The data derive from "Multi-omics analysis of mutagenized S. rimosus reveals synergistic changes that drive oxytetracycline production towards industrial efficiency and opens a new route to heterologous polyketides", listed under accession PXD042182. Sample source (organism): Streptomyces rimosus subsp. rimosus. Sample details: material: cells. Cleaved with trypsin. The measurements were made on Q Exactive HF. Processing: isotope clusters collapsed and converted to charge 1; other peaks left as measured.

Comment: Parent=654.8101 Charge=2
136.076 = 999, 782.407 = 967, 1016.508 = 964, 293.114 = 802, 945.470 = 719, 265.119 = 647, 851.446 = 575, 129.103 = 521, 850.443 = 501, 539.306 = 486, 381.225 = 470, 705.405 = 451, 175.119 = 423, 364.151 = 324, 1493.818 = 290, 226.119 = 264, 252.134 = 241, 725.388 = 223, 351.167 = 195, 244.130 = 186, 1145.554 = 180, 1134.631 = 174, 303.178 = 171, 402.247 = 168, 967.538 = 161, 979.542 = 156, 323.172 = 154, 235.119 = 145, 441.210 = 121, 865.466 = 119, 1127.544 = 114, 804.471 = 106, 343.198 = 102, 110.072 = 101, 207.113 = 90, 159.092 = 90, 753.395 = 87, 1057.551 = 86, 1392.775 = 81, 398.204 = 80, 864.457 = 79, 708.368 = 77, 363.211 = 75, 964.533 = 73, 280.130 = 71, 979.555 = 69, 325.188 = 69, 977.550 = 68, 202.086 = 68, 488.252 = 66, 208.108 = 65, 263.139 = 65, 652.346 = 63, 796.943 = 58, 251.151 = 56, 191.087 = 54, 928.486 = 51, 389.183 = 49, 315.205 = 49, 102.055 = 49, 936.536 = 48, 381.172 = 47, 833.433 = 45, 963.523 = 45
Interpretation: YEAYGWHVQR
Confidence: confident
Not ruled out: none found
Mods: none; Chemical formula: C61H81N17O16; Error: +0.7 ppm; Intensity explained: 52%; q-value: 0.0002; Species: Streptomyces rimosus
Annotated peaks:
y1	175.119
y2	303.178
y3	402.247
y4	539.306
y5	725.388
y6	782.407
y7	945.470
y8	1016.508
y9	1145.554
b2	293.114
b3	364.151
y9-18	1127.544
a2	265.119
immonium E	102.055
immonium H	110.072
immonium Y	136.076
immonium W	159.092